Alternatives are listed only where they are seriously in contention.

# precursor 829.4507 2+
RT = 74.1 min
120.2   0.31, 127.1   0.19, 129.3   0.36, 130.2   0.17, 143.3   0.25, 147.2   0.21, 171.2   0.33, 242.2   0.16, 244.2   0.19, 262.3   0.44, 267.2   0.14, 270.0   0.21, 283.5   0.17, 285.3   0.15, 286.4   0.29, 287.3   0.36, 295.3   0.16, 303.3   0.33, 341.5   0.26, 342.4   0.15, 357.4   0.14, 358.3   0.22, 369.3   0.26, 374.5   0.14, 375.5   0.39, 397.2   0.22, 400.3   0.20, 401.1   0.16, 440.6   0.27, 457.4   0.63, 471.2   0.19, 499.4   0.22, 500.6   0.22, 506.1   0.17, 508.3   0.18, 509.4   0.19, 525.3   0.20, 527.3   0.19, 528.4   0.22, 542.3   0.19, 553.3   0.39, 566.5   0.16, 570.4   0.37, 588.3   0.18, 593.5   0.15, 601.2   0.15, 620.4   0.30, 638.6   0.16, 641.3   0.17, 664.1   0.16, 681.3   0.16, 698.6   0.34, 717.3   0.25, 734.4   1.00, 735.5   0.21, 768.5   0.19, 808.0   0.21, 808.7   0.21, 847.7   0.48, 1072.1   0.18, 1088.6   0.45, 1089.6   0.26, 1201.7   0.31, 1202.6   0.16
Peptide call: unassigned
Observed mass: 1656.887 Da

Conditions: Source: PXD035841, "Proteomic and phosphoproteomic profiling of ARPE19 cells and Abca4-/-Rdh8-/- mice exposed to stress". Organisms in this study: Homo sapiens and Mus musculus. Recorded for this sample: genotype: Abca4-/-Rdh8-/- double knockout; material: retina. The protease here was trypsin. How were the spectra acquired? On Orbitrap Fusion Lumos, using HCD. Fragments were measured at unit resolution, so match them within 0.5 m/z.